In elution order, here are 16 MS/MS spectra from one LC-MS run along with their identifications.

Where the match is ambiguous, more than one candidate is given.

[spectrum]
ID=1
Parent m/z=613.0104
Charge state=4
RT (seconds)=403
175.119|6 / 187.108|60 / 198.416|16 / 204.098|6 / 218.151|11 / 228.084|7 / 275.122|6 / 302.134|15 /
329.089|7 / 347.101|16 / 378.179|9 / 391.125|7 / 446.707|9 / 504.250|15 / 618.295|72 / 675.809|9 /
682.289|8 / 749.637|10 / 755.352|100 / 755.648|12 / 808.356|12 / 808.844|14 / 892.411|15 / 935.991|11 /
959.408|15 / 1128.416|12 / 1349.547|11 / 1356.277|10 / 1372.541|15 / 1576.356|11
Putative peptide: SVDAC(+57.02)TEAHEVDNEHHNGANSR
Confidence: 90%
Explained intensity: 65%; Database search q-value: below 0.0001
Peak identities:
- 175.119: y1
- 187.108: b2
- 275.122: internal HH
- 302.134: b3
- 347.101: internal DAC(+57.02)
- 378.179: y7^2
- 391.125: internal C(+57.02)TE
- 446.707: y8^2
- 504.250: y5
- 618.295: y6
- 755.352: y7
- 808.356: y14^2
- 892.411: y8

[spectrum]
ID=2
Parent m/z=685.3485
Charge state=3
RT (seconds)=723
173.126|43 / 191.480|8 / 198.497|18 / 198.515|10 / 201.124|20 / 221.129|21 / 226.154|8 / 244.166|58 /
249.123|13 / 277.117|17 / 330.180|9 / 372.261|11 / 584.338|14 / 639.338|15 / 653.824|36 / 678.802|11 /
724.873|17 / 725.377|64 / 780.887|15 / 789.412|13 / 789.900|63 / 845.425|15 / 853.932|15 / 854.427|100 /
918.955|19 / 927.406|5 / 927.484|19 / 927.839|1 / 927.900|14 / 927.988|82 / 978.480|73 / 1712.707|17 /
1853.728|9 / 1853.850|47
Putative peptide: VTFEEATARPSGHSPDKPK
Confidence: 90%
Explained intensity: 29%; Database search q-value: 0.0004
Peak identities:
- 173.126: a2
- 201.124: b2
- 226.154: y2-H2O
- 244.166: y2
- 330.180: b3-H2O
- 372.261: y3
- 584.338: y5
- 724.873: y14^2
- 780.887: y15-NH3^2
- 789.412: y15^2
- 845.425: y16-NH3^2
- 853.932: y16^2
- 918.955: y17-NH3^2

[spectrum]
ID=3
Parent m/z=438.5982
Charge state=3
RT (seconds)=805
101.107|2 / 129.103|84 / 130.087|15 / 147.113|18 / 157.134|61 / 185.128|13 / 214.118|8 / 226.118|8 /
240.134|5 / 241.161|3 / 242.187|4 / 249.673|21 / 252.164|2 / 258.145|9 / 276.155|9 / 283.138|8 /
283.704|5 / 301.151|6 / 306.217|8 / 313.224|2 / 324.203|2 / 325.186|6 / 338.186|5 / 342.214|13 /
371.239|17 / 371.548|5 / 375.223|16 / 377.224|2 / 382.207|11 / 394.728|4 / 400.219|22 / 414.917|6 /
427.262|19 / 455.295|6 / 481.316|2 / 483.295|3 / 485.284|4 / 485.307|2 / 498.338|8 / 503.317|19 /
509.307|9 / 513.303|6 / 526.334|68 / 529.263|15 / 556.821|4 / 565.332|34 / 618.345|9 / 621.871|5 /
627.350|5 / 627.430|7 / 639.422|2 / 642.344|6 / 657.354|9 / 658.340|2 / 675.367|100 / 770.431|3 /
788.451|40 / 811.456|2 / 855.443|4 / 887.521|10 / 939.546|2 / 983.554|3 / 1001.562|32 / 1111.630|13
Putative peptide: ALKNVLGDKVEK
Confidence: 99%
Explained intensity: 80%; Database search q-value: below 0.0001
Peak identities:
- 101.107: immonium K
- 129.103: y1-H2O
- 130.087: y1-NH3
- 147.113: y1
- 157.134: a2
- 185.128: b2
- 214.118: internal NV
- 242.187: internal LK
- 252.164: y4^2
- 258.145: y2-H2O
- 276.155: y2
- 301.151: internal GDK
- 313.224: b3
- 338.186: y6^2
- 342.214: internal KNV
- 375.223: y3
- 377.224: y10^3
- 394.728: y7^2
- 400.219: internal GDKV
- 414.917: y11^3
- 427.262: b4
- 455.295: internal LKNV
- 485.307: y4-H2O
- 498.338: a5
- 503.317: y4
- 509.307: b5-NH3
- 526.334: b5
- 556.821: y10-NH3^2
- 565.332: y10^2
- 618.345: y5
- 621.871: y11^2
- 639.422: b6
- 657.354: y6-H2O
- 658.340: y6-NH3
- 675.367: y6
- 770.431: y7-H2O
- 788.451: y7
- 887.521: y8
- 983.554: y9-H2O
- 1001.562: y9

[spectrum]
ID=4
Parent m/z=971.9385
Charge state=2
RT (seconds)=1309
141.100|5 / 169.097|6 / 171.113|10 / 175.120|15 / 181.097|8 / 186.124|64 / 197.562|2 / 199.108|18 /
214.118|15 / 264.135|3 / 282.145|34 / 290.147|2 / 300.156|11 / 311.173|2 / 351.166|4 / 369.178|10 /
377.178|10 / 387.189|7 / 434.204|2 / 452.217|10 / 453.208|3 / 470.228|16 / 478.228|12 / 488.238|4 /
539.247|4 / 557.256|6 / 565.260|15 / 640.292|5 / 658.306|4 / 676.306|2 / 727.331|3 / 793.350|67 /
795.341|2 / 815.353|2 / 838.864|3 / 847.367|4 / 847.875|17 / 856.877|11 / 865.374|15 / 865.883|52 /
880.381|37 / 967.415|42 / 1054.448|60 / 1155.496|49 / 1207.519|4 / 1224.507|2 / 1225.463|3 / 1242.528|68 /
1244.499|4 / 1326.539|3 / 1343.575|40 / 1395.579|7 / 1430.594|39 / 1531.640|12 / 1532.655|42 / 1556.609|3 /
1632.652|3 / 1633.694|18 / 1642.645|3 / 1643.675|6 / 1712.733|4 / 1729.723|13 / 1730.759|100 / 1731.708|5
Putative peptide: NVPTTSTSTSSSPMSTSDR
Confidence: 99%
Explained intensity: 64%; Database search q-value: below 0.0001
Peak identities:
- 171.113: internal PT-CO
- 175.120: y1
- 181.097: internal PT-H2O
- 186.124: a2
- 199.108: internal PT
- 214.118: b2
- 282.145: internal PTT-H2O
- 290.147: y2
- 300.156: internal PTT
- 311.173: b3
- 377.178: y3
- 387.189: internal PTTS
- 478.228: y4
- 488.238: internal PTTST
- 565.260: y5
- 793.350: y7
- 856.877: y17-NH3^2
- 865.374: y17^2
- 880.381: y8
- 967.415: y9
- 1054.448: y10
- 1155.496: y11
- 1224.507: y12-H2O
- 1242.528: y12
- 1326.539: y13-NH3
- 1343.575: y13
- 1430.594: y14
- 1531.640: y15
- 1712.733: y17-NH3

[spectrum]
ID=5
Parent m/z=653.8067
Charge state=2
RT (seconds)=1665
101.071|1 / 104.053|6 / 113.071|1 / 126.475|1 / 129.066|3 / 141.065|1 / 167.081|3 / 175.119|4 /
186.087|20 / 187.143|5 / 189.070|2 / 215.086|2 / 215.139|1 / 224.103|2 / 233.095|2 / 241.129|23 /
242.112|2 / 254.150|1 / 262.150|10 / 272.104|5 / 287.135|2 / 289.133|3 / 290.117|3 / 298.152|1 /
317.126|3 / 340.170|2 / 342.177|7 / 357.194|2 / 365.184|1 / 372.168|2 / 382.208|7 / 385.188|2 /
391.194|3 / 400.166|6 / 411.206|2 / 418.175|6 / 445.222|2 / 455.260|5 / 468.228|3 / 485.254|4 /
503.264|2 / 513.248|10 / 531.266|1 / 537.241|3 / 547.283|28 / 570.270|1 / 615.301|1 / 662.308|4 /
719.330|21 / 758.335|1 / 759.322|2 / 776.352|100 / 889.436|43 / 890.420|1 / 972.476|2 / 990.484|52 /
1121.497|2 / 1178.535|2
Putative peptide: GAGMTLGGDGVESR
Confidence: 99%
Explained intensity: 81%; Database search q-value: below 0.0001
Peak identities:
- 101.071: a2
- 104.053: immonium M
- 129.066: b2
- 175.119: y1
- 186.087: b3
- 187.143: internal TL-CO
- 189.070: internal GM
- 215.086: internal MT-H2O
- 215.139: internal TL
- 233.095: internal MT
- 262.150: y2
- 272.104: internal GMT-H2O
- 289.133: a4
- 290.117: internal GMT
- 317.126: b4
- 391.194: y3
- 400.166: b5-H2O
- 418.175: b5
- 445.222: y9^2
- 513.248: b6-H2O
- 547.283: y5
- 570.270: b7-H2O
- 662.308: y6
- 719.330: y7
- 758.335: y8-H2O
- 759.322: y8-NH3
- 776.352: y8
- 889.436: y9
- 972.476: y10-H2O
- 990.484: y10
- 1178.535: y12

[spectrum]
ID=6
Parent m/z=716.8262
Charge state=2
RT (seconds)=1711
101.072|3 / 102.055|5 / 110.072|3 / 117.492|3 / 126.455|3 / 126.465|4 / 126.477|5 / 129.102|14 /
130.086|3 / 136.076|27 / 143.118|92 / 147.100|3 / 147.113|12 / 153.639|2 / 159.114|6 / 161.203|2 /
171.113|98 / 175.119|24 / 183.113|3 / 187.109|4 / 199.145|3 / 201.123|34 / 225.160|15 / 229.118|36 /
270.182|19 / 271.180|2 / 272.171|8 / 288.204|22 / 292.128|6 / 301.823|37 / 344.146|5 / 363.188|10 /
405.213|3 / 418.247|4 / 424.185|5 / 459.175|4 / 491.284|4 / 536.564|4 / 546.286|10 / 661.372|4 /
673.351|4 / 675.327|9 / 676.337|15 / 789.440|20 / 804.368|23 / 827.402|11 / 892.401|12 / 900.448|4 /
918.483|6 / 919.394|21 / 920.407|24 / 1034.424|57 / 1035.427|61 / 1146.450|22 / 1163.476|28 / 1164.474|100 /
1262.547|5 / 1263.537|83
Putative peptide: AVVEDDEEEELR
Confidence: 99%
Explained intensity: 55%; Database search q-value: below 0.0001
Peak identities:
- 102.055: immonium E
- 143.118: a2
- 171.113: b2
- 175.119: y1
- 199.145: internal VV
- 201.123: internal VE-CO
- 229.118: internal VE
- 270.182: b3
- 271.180: y2-NH3
- 288.204: y2
- 344.146: internal VED
- 459.175: internal VEDD
- 546.286: y4
- 675.327: y5
- 804.368: y6
- 919.394: y7
- 1034.424: y8
- 1035.427: y8+i
- 1146.450: y9-NH3
- 1163.476: y9
- 1262.547: y10

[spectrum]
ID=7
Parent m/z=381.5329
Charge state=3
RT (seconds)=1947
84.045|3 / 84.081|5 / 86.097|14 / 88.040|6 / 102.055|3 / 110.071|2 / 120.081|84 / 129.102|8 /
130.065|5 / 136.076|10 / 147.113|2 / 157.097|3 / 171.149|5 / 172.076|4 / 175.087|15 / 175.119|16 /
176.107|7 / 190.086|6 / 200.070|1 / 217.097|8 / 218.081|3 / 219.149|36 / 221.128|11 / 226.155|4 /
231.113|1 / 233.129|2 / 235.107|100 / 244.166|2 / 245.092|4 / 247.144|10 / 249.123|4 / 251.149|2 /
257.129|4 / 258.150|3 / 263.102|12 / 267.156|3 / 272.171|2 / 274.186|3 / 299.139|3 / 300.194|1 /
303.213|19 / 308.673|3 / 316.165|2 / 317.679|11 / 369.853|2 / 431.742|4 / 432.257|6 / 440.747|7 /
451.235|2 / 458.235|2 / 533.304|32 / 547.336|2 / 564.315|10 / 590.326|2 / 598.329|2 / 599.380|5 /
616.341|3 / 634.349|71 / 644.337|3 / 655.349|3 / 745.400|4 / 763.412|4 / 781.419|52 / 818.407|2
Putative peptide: DFVFTTEKR
Confidence: 99%
Explained intensity: 76%; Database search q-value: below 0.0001
Peak identities:
- 84.045: immonium E-H2O
- 84.081: immonium K-NH3
- 88.040: a1
- 102.055: immonium E
- 120.081: immonium F
- 175.119: y1
- 219.149: internal FV-CO
- 221.128: internal FT-CO
- 231.113: internal FT-H2O
- 235.107: a2
- 245.092: b2-H2O
- 247.144: internal FV
- 249.123: internal FT
- 258.150: y4-H2O^2
- 263.102: b2
- 267.156: y4^2
- 303.213: y2
- 308.673: y5-H2O^2
- 317.679: y5^2
- 431.742: y7-H2O^2
- 432.257: y3
- 440.747: y7^2
- 533.304: y4
- 616.341: y5-H2O
- 634.349: y5
- 763.412: y6-H2O
- 781.419: y6

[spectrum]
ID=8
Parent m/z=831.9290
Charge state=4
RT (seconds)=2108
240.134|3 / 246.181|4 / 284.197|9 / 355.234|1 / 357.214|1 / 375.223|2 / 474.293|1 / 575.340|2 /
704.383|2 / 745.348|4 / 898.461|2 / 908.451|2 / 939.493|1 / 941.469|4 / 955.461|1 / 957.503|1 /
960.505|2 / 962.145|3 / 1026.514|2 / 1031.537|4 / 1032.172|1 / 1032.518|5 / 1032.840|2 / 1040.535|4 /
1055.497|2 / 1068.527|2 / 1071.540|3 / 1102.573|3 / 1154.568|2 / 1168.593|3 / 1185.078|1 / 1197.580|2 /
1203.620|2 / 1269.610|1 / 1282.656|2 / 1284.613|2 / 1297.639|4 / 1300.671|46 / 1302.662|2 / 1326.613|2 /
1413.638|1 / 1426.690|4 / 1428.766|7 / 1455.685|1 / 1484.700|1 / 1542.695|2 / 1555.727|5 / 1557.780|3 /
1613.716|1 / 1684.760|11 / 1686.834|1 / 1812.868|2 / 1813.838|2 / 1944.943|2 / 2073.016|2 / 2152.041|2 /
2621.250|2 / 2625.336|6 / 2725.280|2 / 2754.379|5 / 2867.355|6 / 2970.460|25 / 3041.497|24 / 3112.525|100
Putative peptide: LVAASEETRPVVQEEEEKPTAAQQETVEVK
Confidence: 99%
Explained intensity: 72%; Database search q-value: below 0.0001
Peak identities:
- 246.181: y2
- 284.197: b3
- 355.234: b4
- 357.214: y3-H2O
- 375.223: y3
- 474.293: y4
- 575.340: y5
- 704.383: y6
- 908.451: y16^2
- 939.493: b9-H2O
- 957.503: b9
- 960.505: y8
- 1031.537: y9
- 1102.573: y10
- 1203.620: y11
- 1282.656: y12-H2O
- 1300.671: y12
- 1428.766: y13
- 1944.943: y17
- 2073.016: y18
- 2625.336: y23
- 2754.379: y24
- 2970.460: y26
- 3041.497: y27
- 3112.525: y28

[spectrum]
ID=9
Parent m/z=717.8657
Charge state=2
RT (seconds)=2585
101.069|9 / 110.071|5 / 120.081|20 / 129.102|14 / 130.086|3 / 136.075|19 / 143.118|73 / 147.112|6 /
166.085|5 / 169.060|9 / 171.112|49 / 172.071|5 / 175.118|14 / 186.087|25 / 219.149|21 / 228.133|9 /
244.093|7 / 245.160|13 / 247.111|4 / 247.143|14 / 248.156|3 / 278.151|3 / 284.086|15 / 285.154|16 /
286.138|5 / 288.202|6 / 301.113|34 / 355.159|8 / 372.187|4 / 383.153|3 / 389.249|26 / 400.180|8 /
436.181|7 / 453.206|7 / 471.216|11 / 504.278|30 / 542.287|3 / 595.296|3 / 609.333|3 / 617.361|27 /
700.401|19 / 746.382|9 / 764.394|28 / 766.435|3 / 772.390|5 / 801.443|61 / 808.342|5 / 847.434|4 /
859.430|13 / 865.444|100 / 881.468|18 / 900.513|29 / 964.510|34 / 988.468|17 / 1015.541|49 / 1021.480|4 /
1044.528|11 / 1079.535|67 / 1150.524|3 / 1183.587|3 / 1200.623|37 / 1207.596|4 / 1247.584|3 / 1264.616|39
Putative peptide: AVGQDVTM(+15.99)IDTLR
Confidence: 99%
Explained intensity: 74%; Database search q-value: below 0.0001
Peak identities:
- 143.118: a2
- 171.112: b2
- 175.118: y1
- 186.087: internal GQ
- 228.133: b3
- 244.093: internal QD
- 285.154: internal VGQ
- 288.202: y2
- 301.113: internal GQD
- 389.249: y3
- 400.180: internal VGQD
- 453.206: b5-H2O
- 471.216: b5
- 504.278: y4
- 595.296: y10-H2O^2
- 617.361: y5
- 700.401: y6-CH4SO
- 746.382: y6-H2O
- 764.394: y6
- 801.443: y7-CH4SO
- 847.434: y7-H2O
- 865.444: y7
- 900.513: y8-CH4SO
- 964.510: y8
- 1015.541: y9-CH4SO
- 1079.535: y9
- 1200.623: y11-CH4SO
- 1207.596: y10
- 1247.584: y11-NH3
- 1264.616: y11

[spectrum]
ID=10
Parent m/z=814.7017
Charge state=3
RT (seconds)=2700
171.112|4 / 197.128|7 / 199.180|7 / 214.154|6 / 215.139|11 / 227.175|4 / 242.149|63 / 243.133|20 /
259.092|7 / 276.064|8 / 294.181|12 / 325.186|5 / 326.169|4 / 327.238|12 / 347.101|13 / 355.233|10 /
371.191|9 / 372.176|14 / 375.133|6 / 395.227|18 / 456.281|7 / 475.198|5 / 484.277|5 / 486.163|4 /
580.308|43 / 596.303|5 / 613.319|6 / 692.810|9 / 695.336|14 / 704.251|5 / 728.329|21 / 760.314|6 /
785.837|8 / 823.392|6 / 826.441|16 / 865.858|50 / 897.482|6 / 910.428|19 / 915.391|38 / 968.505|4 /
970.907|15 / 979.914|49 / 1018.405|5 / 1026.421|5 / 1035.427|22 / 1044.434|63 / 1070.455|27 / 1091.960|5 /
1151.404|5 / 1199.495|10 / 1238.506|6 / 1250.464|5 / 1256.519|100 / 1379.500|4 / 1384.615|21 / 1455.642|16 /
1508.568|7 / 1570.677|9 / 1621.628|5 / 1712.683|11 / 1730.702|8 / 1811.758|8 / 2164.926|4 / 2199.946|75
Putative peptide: AGILEEVC(+57.02)DAKGEC(+57.02)SQDGQTFK
Confidence: 99%
Explained intensity: 81%; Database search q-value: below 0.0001
Peak identities:
- 171.112: internal GI
- 199.180: internal IL-CO
- 214.154: a3
- 215.139: internal LE-CO
- 227.175: internal IL
- 242.149: b3
- 243.133: internal LE
- 259.092: internal EE
- 276.064: internal C(+57.02)D
- 294.181: y2
- 327.238: a4
- 347.101: internal C(+57.02)DA
- 355.233: b4
- 372.176: internal LEE
- 375.133: internal VC(+57.02)D
- 395.227: y3
- 456.281: a5
- 475.198: internal C(+57.02)DAK
- 484.277: b5
- 580.308: y5
- 613.319: b6
- 692.810: y12^2
- 695.336: y6
- 728.329: y13^2
- 785.837: y14^2
- 823.392: y7
- 865.858: y15^2
- 910.428: y8
- 915.391: y16^2
- 970.907: y17-H2O^2
- 979.914: y17^2
- 1035.427: y18-H2O^2
- 1044.434: y18^2
- 1070.455: y9
- 1199.495: y10
- 1238.506: y11-H2O
- 1256.519: y11
- 1384.615: y12
- 1455.642: y13
- 1570.677: y14
- 1712.683: y15-H2O
- 1730.702: y15
- 1811.758: y16-H2O

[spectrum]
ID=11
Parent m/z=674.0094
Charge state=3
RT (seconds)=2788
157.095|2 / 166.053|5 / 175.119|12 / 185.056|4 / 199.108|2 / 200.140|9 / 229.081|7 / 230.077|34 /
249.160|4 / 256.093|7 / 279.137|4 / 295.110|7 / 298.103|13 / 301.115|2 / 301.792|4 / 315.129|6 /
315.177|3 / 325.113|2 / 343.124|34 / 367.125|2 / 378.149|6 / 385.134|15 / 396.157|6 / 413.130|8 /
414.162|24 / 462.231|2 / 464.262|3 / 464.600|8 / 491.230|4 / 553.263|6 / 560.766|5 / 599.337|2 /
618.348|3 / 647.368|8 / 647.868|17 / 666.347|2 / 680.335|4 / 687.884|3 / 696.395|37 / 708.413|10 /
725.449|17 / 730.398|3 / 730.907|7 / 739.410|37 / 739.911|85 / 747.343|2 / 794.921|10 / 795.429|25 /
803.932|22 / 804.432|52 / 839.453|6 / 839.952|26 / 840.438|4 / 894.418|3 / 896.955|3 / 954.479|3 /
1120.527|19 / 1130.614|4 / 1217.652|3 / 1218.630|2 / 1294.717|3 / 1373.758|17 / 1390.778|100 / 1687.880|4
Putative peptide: (+42.01)-ADNAESPPTAGEIPPVTRR
Confidence: 90%
Explained intensity: 45%; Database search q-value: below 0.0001
Peak identities:
- 175.119: y1
- 199.108: internal PT
- 229.081: b2
- 230.077: internal DN
- 301.115: internal DNA
- 315.129: a3
- 325.113: b3-H2O
- 343.124: b3
- 414.162: b4
- 553.263: internal PPTAGE
- 647.368: y12^2
- 708.413: y6-NH3
- 725.449: y6
- 730.398: y14-H2O^2
- 739.410: y14^2
- 794.921: y15-H2O^2
- 803.932: y15^2
- 839.453: y16^2
- 1373.758: y13-NH3
- 1390.778: y13

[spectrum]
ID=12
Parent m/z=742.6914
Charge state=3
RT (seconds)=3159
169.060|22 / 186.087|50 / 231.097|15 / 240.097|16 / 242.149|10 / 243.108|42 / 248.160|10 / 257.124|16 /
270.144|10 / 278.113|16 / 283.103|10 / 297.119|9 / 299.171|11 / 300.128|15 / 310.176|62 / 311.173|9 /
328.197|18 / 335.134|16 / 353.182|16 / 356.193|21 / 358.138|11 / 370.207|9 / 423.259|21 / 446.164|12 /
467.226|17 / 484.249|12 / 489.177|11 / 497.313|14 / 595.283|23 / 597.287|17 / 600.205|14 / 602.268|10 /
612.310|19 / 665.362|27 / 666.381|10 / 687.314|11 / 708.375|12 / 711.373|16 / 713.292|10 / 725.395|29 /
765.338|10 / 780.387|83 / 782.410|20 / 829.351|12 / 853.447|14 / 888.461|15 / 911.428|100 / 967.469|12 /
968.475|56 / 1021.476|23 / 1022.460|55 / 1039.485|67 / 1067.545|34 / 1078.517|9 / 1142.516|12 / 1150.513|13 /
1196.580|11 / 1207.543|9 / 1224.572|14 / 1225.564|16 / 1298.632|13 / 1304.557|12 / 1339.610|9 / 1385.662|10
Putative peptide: GQGIQQLYNGQQMDNQLYK
Confidence: 99%
Explained intensity: 65%; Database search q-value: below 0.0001
Peak identities:
- 169.060: b2-NH3
- 186.087: b2
- 242.149: internal IQ
- 243.108: b3
- 257.124: internal QQ
- 278.113: internal YN
- 299.171: internal QGI
- 300.128: internal NGQ
- 310.176: y2
- 328.197: a4
- 335.134: internal YNG
- 356.193: b4
- 358.138: internal DNQ
- 370.207: internal IQQ
- 423.259: y3
- 467.226: b5-NH3
- 484.249: b5
- 489.177: internal QMDN
- 595.283: b6-NH3
- 612.310: b6
- 665.362: y5
- 725.395: b7
- 780.387: y6
- 888.461: b8
- 911.428: y7
- 1021.476: y8-H2O
- 1022.460: y8-NH3
- 1039.485: y8
- 1150.513: y9-NH3
- 1207.543: y10-NH3
- 1224.572: y10

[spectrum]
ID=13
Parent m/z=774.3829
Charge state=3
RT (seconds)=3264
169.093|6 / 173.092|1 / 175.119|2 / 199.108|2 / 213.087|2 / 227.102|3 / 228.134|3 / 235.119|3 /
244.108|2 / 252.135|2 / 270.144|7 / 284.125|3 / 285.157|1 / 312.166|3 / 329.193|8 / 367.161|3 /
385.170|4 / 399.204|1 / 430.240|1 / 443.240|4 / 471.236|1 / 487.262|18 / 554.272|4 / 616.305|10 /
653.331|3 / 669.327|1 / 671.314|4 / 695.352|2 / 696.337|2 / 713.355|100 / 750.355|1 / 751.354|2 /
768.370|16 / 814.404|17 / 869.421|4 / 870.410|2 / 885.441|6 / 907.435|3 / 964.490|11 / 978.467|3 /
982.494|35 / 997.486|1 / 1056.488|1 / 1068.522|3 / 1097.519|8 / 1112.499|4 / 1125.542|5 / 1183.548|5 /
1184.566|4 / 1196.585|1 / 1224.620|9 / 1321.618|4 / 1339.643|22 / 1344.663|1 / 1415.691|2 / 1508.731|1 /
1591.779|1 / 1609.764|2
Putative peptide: GVAGWTPHTAFVDPATPEGTPGR
Confidence: 99%
Explained intensity: 86%; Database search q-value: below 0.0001
Peak identities:
- 173.092: internal TA
- 175.119: y1
- 199.108: internal TP
- 213.087: internal DP
- 227.102: internal PE
- 228.134: b3
- 235.119: internal PH
- 244.108: internal GW
- 252.135: internal PAT-H2O
- 270.144: internal PAT
- 284.125: internal DPA
- 285.157: b4
- 312.166: y3-NH3
- 329.193: y3
- 385.170: internal DPAT
- 430.240: y4
- 443.240: a5
- 471.236: b5
- 487.262: y5
- 554.272: b6-H2O
- 616.305: y6
- 669.327: b7
- 695.352: y7-H2O
- 696.337: y7-NH3
- 713.355: y7
- 768.370: parent-H2O^3
- 814.404: y8
- 885.441: y9
- 907.435: b9
- 964.490: y10-H2O
- 978.467: b10
- 982.494: y10
- 1097.519: y11
- 1125.542: b11
- 1196.585: y12
- 1224.620: b12
- 1321.618: b13-H2O
- 1339.643: b13

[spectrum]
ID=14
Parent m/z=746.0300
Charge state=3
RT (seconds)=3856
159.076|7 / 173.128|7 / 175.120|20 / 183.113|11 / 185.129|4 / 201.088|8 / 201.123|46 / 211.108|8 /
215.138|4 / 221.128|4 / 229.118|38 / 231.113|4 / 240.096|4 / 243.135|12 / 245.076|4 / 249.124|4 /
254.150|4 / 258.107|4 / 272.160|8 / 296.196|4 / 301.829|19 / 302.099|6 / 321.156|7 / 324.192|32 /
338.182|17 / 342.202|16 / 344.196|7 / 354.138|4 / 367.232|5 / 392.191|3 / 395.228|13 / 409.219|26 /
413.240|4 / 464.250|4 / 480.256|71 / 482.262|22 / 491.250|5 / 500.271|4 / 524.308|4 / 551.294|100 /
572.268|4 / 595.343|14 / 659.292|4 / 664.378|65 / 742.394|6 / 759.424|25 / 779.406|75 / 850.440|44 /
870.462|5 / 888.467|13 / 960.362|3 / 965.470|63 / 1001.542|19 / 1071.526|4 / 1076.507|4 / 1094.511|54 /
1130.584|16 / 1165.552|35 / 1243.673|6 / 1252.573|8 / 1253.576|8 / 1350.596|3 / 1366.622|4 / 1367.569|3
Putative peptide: EVLASIEQNSAEDADLAAAYR
Confidence: 99%
Explained intensity: 83%; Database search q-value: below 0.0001
Peak identities:
- 159.076: internal AS
- 175.120: y1
- 185.129: internal LA
- 201.088: internal AE
- 201.123: a2
- 211.108: b2-H2O
- 215.138: internal IE-CO
- 229.118: b2
- 240.096: internal EQ-H2O
- 243.135: internal IE
- 245.076: internal ED
- 254.150: internal LAS-H2O
- 258.107: internal EQ
- 272.160: internal LAS
- 302.099: internal DAD
- 321.156: y2-NH3
- 324.192: b3-H2O
- 338.182: y2
- 342.202: b3
- 392.191: y3-NH3
- 395.228: b4-H2O
- 409.219: y3
- 413.240: b4
- 480.256: y4
- 482.262: b5-H2O
- 500.271: b5
- 551.294: y5
- 595.343: b6-H2O
- 664.378: y6
- 742.394: b7
- 779.406: y7
- 850.440: y8
- 870.462: b8
- 965.470: y9
- 1071.526: b10
- 1076.507: y10-H2O
- 1094.511: y10
- 1165.552: y11
- 1252.573: y12
- 1253.576: y12+i
- 1366.622: y13
Likely co-fragmented peptide: FTLEIEPTETIAK/2 at m/z 746.40, with b2 249.124, b4 491.250, y7 759.424, y8 888.467, y11 1243.673

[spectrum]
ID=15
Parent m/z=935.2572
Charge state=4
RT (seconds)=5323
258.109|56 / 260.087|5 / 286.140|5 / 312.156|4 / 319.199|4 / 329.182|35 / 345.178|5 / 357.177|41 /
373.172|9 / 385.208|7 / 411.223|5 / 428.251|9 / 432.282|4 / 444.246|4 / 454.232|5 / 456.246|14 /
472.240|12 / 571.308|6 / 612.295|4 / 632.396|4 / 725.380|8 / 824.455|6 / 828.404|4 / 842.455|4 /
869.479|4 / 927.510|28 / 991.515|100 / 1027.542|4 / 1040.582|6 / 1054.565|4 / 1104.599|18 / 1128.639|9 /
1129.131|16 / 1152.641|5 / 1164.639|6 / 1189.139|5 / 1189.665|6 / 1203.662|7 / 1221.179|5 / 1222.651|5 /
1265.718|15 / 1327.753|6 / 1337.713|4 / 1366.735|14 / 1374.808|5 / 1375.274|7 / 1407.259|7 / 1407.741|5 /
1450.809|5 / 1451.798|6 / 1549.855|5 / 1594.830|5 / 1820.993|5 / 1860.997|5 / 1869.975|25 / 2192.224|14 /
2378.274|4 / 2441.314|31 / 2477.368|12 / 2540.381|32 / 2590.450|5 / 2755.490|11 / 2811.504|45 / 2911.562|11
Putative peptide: AADVVGSDLVGTLVNAPLSVHKEVYVLPM(+15.99)DTVLATK
Confidence: 90%
Explained intensity: 64%; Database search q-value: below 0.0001
Peak identities:
- 258.109: b3
- 260.087: internal GSD
- 286.140: internal ADV
- 319.199: y3
- 329.182: a4
- 357.177: b4
- 373.172: internal GSDL
- 385.208: internal ADVV
- 428.251: a5
- 432.282: y4
- 456.246: b5
- 632.396: y6
- 828.404: b9
- 927.510: y9-CH4SO
- 991.515: y9
- 1104.599: y10
- 1203.662: y11
- 1366.735: y12
- 1594.830: y14
- 1860.997: b20-H2O
- 2192.224: y20-CH4SO
- 2441.314: y22
- 2540.381: y23
- 2811.504: y26

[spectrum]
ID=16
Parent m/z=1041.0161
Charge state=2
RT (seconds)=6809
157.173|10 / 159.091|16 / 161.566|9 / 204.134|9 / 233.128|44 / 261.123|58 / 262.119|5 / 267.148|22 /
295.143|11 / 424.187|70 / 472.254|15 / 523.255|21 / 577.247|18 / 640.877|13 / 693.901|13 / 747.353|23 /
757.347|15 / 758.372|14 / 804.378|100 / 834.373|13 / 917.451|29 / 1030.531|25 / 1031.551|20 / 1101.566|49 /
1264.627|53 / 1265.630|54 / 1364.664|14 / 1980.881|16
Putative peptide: FFPYYVYAILGGLDEEGK
Confidence: 99%
Explained intensity: 77%; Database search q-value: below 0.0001
Peak identities:
- 204.134: y2
- 233.128: internal PY-CO
- 261.123: internal PY
- 267.148: a2
- 295.143: b2
- 424.187: internal PYY
- 523.255: internal PYYV
- 577.247: y5
- 747.353: y7
- 804.378: y8
- 917.451: y9
- 1030.531: y10
- 1101.566: y11
- 1264.627: y12
- 1265.630: y12+i

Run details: Sampled organism(s): Sordaria macrospora. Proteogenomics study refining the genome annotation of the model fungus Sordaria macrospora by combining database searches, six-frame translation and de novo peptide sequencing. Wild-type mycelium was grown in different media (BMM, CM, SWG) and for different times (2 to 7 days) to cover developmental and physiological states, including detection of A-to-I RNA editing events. Experimental condition: strain: R19027 (wild type); genotype: wild type; genome: PRJNA391581; material: mycelium; time: 7 days; medium: BMM liquid medium; method: trypsin digestion, pH 8. Peptides were produced with trypsin as the protease.